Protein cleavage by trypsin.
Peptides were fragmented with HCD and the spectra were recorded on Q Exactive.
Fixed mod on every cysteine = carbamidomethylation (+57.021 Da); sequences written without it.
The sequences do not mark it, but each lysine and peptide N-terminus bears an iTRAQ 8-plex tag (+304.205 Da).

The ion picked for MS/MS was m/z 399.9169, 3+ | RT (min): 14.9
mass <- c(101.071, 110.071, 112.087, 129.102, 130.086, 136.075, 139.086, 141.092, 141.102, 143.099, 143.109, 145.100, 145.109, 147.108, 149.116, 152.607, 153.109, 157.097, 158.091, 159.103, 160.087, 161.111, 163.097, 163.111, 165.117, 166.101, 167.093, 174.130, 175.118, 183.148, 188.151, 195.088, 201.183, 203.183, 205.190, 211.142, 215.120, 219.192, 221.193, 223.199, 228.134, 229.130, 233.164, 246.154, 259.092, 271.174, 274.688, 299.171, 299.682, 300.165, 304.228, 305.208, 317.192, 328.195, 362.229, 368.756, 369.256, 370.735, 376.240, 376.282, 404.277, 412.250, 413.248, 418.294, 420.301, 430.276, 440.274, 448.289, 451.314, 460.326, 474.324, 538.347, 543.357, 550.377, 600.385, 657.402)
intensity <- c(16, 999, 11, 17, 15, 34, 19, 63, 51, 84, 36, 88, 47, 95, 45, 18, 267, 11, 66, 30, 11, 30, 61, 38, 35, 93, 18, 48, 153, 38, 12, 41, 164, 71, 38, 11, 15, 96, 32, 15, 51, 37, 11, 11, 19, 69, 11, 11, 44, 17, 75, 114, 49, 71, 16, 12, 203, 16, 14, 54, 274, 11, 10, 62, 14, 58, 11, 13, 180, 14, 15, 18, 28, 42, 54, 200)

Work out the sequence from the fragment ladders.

The precursor, m/z 399.9169 with charge state 3+, has neutral mass 1196.729 Da.

y series from the C-terminal end, starting value H2O + H+ (19.018):
y1 175.118: +156.100 = R
y2 246.154: +71.036 = A
y3 317.192: +71.038 = A
y4 430.276: +113.084 = L/I
y5 543.357: +113.081 = L/I
y6 600.385: +57.028 = G
y7 657.402: +57.017 = G
Delta (MH+ - last y): 540.33 = a gap that may be H + V, after taking off the terminal +304.21 (this step gives no order)

Partial sequence: <540.33>GGLLAAR. I and L are not distinguished.

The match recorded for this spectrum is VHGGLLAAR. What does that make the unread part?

540.33 Da is [+304.2054]-VH, whose residues add up to 540.333.
Calculated mass 1196.730 Da; observed 1196.729 Da.

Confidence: 99%
Labelled peaks:
imm H	110.07
b1	404.28
y7	657.40
y1	175.12
b4^2	328.20
b2^2	271.17
y1-NH3	158.09
y4	430.28
y6	600.39
a1	376.28
internal GGL	228.13
y3	317.19
b3^2	299.68
internal HG	195.09
y2-NH3	229.13
y3^2	159.10
y5	543.36
internal HG-CO	167.09
y3-NH3	300.17
y2	246.15
imm R-NH3	112.09
y4-NH3	413.25